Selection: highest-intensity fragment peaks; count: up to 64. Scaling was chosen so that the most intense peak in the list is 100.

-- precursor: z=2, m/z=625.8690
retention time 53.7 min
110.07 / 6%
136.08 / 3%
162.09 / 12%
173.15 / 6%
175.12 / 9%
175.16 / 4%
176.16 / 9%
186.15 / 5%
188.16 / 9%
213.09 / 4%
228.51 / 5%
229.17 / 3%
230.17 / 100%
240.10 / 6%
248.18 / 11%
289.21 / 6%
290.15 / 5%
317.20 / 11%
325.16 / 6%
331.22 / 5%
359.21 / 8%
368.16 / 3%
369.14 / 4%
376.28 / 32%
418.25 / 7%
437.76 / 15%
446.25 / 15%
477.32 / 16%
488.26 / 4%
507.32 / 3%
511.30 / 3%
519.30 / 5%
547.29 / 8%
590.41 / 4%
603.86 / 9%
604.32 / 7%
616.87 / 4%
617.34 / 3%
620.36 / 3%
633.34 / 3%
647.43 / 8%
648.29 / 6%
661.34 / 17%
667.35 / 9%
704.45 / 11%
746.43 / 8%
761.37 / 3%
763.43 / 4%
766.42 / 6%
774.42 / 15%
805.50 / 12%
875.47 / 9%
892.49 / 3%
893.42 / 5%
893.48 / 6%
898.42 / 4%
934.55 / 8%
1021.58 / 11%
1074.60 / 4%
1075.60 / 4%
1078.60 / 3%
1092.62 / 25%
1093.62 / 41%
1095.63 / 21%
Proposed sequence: [TMT6plex]-SETGGLTK[TMT6plex] - 99%
PTMs: a TMT 6/10/11-plex tag on the N-terminus and a TMT 6/10/11-plex tag on K8; Formula: C48[13C]8H97N11[15N]2O18; Precursor mass error: -3.9 ppm; Matched intensity: 49%; Backbone bonds with an ion: 7 of 7; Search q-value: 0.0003; Protein: Uncharacterized protein YOL098C (YOL098C, Q12496); Location: 182-189
Marked peaks: cleaved tag 230.17 | y1 376.28 | b5 661.34 | y2 477.32 | b6 774.42 | b2 446.25 | y6 805.50 | y5 704.45 | b1 317.20 | b7 875.47 | a6 746.43 | y7 934.55 | y4 647.43 | b3 547.29 | b4 604.32 | a2 418.25 | a1 289.21 | a3 519.30 | parent-H2O++ 616.87 | y3 590.41 | a5 633.34

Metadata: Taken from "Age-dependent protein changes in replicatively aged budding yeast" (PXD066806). Sample source (organism): Saccharomyces cerevisiae. Recorded for this sample: strain: BY4743 (diploid); material: isolated nuclei. enzyme=trypsin. Note that the instrument was Q Exactive.